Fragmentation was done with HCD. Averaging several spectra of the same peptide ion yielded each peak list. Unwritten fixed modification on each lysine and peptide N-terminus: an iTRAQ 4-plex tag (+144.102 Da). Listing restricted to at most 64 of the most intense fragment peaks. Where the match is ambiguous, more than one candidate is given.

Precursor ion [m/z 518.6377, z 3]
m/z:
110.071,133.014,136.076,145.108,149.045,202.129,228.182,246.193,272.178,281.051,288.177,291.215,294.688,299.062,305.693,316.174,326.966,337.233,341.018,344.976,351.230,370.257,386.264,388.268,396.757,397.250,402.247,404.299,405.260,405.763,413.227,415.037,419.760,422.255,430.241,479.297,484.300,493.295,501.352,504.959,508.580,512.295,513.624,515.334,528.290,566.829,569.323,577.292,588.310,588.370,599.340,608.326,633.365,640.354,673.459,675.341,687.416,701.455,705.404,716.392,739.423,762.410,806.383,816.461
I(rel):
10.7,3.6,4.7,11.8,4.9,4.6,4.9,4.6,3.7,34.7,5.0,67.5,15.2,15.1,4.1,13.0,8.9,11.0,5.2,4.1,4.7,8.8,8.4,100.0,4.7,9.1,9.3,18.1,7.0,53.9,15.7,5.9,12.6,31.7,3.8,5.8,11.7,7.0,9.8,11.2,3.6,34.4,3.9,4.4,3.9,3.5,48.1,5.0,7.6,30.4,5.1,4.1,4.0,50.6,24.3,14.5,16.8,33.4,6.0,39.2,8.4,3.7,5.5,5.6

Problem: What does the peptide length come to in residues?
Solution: Number of residues: 9.

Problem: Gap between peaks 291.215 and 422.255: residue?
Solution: Peak-to-peak difference 131.040; matches methionine (M), residue mass 131.040.

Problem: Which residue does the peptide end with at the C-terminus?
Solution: Lysine, symbol K.

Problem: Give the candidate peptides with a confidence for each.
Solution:
- KGNLHFFMK | 99%

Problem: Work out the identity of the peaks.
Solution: 110.071 imm H, 145.108 intact tag, 291.215 y_1, 294.688 b_3++, 351.230 b_4++, 419.760 b_5++, 422.255 y_2, 493.295 b_6++, 566.829 b_7++, 569.323 y_3, 588.370 b_3, 673.459 a_4, 701.455 b_4, 716.392 y_4